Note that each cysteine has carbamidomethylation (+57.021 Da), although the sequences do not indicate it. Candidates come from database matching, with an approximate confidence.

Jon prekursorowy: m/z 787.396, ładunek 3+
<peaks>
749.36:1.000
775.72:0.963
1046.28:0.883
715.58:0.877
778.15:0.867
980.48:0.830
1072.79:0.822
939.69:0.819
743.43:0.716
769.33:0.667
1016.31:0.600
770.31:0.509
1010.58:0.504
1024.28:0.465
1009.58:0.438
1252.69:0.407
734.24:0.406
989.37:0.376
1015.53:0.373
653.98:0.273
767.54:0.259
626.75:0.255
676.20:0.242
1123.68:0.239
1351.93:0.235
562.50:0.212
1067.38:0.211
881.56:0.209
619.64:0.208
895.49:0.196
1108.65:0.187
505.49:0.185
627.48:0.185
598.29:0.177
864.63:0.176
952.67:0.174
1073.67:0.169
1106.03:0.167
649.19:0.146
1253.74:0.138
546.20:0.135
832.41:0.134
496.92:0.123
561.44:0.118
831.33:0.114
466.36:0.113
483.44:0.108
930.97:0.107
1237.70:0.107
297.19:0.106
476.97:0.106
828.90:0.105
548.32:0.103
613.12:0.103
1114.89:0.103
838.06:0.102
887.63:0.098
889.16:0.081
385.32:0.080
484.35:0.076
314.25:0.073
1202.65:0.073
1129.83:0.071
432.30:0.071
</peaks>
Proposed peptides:
1. FR[Label:13C(6)15N(4)]PINENELEVGAFK[Label:13C(6)15N(2)]DVNHN [near certain]
Calculated monoisotopic mass: 2359.1676 Da | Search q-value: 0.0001 | Order not fixed by the main ion series: F1-R2, P3-I4, N5-E6, N7-E8, A13-F14
Peaks accounted for:
297.19  b2-17
314.25  b2
466.36  y4-17
476.97  y8^2+
483.44  y4
505.49  y9^2+
562.50  b9^2+
598.29  y5
613.12  y16^3+
619.64  y11^2+
626.75  b10^2+ or b16^3+
676.20  y12^2+ or b11^2+
734.24  y6
743.43  b19^3+
767.54  b6
881.56  y7 or b7
939.69  b16^2+
952.67  y8
989.37  b17^2+
1009.58  y9
1010.58  b8
1024.28  y18^2+
1046.28  b18^2+
1108.65  y10
1114.89  b19^2+
1123.68  b9
1237.70  y11
1252.69  b10
1253.74  b10 isotope

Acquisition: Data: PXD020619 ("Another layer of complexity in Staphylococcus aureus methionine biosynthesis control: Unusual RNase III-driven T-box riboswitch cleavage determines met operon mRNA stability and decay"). Sample origin: Staphylococcus aureus subsp. aureus str. Newman. Recorded for this sample: strain: Newman; material: cells; medium: chemically defined medium without methionine; treatment: methionine addition after methionine deprivation; dose: 10 mM methionine. The proteins were cleaved with trypsin. Fragment masses are of low resolution, good to about 0.5 m/z.